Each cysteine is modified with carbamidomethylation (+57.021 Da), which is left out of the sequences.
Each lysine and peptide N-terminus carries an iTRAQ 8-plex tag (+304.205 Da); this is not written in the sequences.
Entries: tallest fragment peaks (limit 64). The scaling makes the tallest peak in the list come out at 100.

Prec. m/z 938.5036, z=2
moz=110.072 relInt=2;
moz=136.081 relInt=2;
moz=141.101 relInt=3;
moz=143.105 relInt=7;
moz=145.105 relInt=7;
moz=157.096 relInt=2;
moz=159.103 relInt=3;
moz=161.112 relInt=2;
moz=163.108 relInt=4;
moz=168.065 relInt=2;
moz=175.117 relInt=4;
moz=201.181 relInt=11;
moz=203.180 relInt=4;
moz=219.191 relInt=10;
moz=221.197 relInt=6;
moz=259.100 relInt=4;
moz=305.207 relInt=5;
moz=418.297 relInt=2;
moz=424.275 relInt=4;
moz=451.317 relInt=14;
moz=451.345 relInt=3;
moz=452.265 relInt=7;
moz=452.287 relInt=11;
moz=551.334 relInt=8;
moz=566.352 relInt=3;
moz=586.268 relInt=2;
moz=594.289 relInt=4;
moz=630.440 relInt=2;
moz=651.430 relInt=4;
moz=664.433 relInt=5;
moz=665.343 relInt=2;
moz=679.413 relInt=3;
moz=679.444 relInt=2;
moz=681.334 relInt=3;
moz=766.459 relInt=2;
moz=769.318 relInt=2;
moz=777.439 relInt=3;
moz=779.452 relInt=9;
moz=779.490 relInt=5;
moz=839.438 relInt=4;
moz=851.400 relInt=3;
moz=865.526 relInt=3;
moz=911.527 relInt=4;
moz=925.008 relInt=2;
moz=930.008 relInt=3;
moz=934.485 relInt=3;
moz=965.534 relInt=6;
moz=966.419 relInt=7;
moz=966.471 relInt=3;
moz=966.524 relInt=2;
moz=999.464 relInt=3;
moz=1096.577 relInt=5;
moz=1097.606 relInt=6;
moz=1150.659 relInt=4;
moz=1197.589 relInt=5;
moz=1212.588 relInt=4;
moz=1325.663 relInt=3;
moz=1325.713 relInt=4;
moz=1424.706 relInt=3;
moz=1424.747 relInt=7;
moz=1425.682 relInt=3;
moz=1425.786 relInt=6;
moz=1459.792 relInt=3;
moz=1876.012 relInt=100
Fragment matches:
451.32	y(1)
566.35	y(2)
679.44	y(3)
911.53	y(5)
1097.61	y(7)
1212.59	y(8)
1325.71	y(9)
1424.75	y(10)
452.29	b(1)
551.33	b(2)
664.43	b(3)
779.45	b(4)
965.53	b(6)
1096.58	b(7)
1197.59	b(8)
1425.68	b(10)
424.28	a(1)
930.01	precursor-NH3++
966.52	b(6) 13C
Best candidate: FVLDGEMTIDK (prob. 99%)
Formula: C70[13C]14H138N18[15N]2O25S; Monoisotopic mass: 1875.0273 Da; Precursor error: -18.5 ppm; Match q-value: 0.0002; Stretches of unproven order: G5-E6

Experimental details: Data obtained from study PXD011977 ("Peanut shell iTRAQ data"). The analysed material came from Arachis hypogaea. Sample conditions: run type: fraction series; material: shell; extract: high-pH reversed-phase peptide fraction; itraq channels: mixed treatment conditions. The peptides come from proteins digested with trypsin. Tandem mass spectra were obtained on TripleTOF 5600.